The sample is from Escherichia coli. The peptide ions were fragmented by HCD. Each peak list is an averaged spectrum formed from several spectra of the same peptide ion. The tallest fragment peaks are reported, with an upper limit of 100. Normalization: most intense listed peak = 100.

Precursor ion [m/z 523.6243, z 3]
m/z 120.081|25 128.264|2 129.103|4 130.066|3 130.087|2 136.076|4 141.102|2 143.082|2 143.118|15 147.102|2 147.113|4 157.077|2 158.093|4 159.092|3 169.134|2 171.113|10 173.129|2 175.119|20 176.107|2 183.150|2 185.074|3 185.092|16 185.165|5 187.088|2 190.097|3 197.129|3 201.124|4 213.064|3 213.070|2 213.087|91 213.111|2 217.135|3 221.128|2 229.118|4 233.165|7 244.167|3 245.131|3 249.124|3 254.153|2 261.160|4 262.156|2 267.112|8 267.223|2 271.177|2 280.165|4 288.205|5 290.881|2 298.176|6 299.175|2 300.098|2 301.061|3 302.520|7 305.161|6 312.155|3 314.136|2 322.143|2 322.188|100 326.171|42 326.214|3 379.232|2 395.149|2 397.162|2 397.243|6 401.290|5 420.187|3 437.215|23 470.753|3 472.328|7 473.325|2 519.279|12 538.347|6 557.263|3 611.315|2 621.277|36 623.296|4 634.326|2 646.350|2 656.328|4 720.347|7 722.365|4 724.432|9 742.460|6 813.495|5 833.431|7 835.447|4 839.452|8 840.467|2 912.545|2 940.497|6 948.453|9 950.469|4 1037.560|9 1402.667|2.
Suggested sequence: AVIFTPTDWHLLR
Confidence: 0.99
Mods: none
Intensity explained: 22%
Cleavages seen: 9 of 12
What each peak is:
y1 +R	175.119
y2 +L	288.205
y3 +L	401.290
y4 +H	538.347
y5 +W	724.432
y6 +D	839.452
y7 +T	940.497
y7^2	470.753
y8 +P	1037.560
y8^2	519.279
b2 +AV	171.113
y1-17	158.093
y2-17	271.177
y4-17^2	261.160
y10-18^2	634.326
a2	143.118
int PTD	314.136
Imm-F	120.081
Imm-W	159.092
y6+i	840.467